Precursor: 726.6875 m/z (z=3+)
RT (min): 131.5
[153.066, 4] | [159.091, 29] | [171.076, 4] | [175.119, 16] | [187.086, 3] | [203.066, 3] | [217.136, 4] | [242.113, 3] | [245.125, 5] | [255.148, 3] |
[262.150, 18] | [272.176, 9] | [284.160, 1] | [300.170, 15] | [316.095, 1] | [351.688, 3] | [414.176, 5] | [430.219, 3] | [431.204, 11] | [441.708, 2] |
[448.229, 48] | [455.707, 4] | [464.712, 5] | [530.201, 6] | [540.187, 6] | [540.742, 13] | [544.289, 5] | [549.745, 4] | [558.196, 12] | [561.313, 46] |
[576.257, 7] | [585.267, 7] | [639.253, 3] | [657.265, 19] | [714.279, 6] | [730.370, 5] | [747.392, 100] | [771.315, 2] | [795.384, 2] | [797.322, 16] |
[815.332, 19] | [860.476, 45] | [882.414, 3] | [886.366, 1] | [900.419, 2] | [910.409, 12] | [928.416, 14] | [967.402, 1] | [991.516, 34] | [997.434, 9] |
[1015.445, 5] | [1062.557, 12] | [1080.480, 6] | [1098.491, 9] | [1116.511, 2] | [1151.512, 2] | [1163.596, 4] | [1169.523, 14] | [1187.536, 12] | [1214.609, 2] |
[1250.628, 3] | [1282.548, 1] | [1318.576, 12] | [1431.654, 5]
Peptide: DSMSHVGTLSTAMLWLWSR (99%)
PTMs: none
Precursor error: +0.4 ppm
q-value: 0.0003
Protein match: Sulfhydryl oxidase (LOC106584316, A0A1S3PBL0)
Organism: Salmo salar
Observed mass: 2177.041 Da
Order not shown by the fragments: D1-S2, M3-H5
Ions assigned: y5 = 747.392; y3 = 448.229; y4 = 561.313; y6 = 860.476; y7 = 991.516; imm. W = 159.091; b6 = 657.265; b8 = 815.332; y2 = 262.150; y1 = 175.119; b8-H2O = 797.322; internal LW = 300.170; b9 = 928.416; b12-H2O = 1169.523; b13 = 1318.576; b5 = 558.196; y8 = 1062.557; b9-H2O = 910.409; b12 = 1187.536; y3-NH3 = 431.204; b10-H2O = 997.434; internal LW-CO = 272.176; b11-H2O = 1098.491; b12-H2O++ = 585.267; a5 = 530.201; b7 = 714.279; b5-H2O = 540.187; b14 = 1431.654; y2-NH3 = 245.125; y5-NH3 = 730.370; b10 = 1015.445; y4-NH3 = 544.289; b9++ = 464.712; b11-H2O++ = 549.745; y9 = 1163.596; b9-H2O++ = 455.707; b2 = 203.066; y10 = 1250.628; y3-H2O = 430.219; b6-H2O = 639.253; a9 = 900.419; b3-H2O = 316.095

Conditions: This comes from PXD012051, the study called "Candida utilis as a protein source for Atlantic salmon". The sample was obtained from Salmo salar. Sample conditions: material: blood plasma. Digestion was done with trypsin. MS/MS acquired on Q Exactive.